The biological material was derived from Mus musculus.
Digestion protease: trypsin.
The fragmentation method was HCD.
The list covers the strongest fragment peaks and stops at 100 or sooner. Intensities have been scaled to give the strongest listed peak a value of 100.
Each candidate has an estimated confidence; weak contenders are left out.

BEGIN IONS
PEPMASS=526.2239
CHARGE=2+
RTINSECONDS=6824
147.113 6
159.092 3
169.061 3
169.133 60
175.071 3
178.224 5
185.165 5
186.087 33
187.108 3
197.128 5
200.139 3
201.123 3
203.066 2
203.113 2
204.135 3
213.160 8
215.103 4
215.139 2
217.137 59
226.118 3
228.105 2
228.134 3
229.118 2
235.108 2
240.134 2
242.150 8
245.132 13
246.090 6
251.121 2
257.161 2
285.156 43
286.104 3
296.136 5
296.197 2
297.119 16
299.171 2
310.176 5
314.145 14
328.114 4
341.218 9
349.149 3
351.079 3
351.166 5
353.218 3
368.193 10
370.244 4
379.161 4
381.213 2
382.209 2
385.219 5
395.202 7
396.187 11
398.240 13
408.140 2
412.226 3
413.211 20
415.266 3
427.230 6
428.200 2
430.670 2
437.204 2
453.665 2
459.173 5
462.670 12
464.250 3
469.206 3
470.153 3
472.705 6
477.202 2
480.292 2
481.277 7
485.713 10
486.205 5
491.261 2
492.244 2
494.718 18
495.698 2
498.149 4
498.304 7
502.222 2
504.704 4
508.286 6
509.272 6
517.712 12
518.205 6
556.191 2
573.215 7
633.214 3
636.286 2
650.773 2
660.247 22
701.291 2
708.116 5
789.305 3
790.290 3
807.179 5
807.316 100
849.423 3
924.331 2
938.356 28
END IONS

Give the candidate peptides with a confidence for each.
LMFSNC[Methylthio]YK
Assignment confidence: high, 99%
Other contenders: none

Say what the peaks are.
147.113 [y1 +K] | 310.176 [y2 +Y] | 459.173 [y3 +C[Methylthio]] | 573.215 [y4 +N] | 660.247 [y5 +S] | 807.316 [y6 +F] | 938.356 [y7 +M] | 245.132 [b2 +LM] | 556.191 [y4-NH3] | 789.305 [y6-H2O] | 790.290 [y6-NH3] | 217.137 [a2] | 517.712 [precursor-NH3++] | 349.149 [int(FSN)] | 351.079 [int(SNC[Methylthio])] | 498.149 [int(FSNC[Methylthio])]

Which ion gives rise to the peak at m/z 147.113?
That peak, m/z 147.113, is y1: the last residue (K), charge 1+.

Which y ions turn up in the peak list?
y1, y2, y3, y4, y5, y6 and y7.

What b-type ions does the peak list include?
b2.